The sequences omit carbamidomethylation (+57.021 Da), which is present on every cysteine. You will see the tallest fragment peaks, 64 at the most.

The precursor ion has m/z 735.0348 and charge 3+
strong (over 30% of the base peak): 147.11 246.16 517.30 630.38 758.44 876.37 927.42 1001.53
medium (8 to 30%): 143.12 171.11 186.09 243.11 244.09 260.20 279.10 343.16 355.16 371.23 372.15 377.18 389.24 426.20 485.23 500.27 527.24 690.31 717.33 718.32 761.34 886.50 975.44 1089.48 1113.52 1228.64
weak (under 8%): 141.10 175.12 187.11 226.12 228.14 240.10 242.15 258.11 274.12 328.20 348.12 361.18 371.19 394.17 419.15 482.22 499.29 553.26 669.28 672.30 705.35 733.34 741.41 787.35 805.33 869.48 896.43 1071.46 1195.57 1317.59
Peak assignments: 141.10 (a2), 143.12 (int GL-CO), 147.11 (y1), 171.11 (int GL), 226.12 (int PQ), 228.14 (int GGL), 240.10 (int QE-H2O), 242.15 (int QI), 244.09 (int DQ), 258.11 (int QE), 260.20 (y2), 343.16 (int ADVG), 355.16 (int PQE), 371.19 (int IQE), 371.23 (y3-H2O), 372.15 (int DQQ), 389.24 (y3), 426.20 (b4), 485.23 (int LDQQ), 499.29 (y4-H2O), 500.27 (y4-NH3), 517.30 (y4), 527.24 (b5), 630.38 (y5), 672.30 (b6-H2O), 690.31 (b6), 741.41 (y6-NH3), 758.44 (y6), 761.34 (b7), 869.48 (y7-NH3), 876.37 (b8), 886.50 (y7), 975.44 (b9), 1001.53 (y8), 1071.46 (b11-H2O), 1089.48 (b11), 1228.64 (y11), 1317.59 (b13)
Best hit: APQETYADVGGLDQQIQEIK (confidence 99%)
PTMs: none; Chemical formula: C95H151N25O35; Calculated monoisotopic mass: 2202.0804 Da; Error: +1.0 ppm; Share of listed intensity explained: 68%; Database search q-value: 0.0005; Source protein: Probable 26S proteasome regulatory subunit 4 (rpt-2, O16368); Species: Caenorhabditis elegans; Observed mass: 2202.083 Da; Residues the ladder does not order: A1-E4

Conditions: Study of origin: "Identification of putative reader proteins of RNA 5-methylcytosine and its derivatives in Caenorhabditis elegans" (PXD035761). Source species: Caenorhabditis elegans. Sample conditions: material: whole worm lysate, RNA bait pulldown; time: gravid adult; medium: NGM plates with E. coli HB101. Digest: trypsin. The experiment used Q Exactive as its mass spectrometer. The software merged each recognised isotope cluster into one peak at charge 1.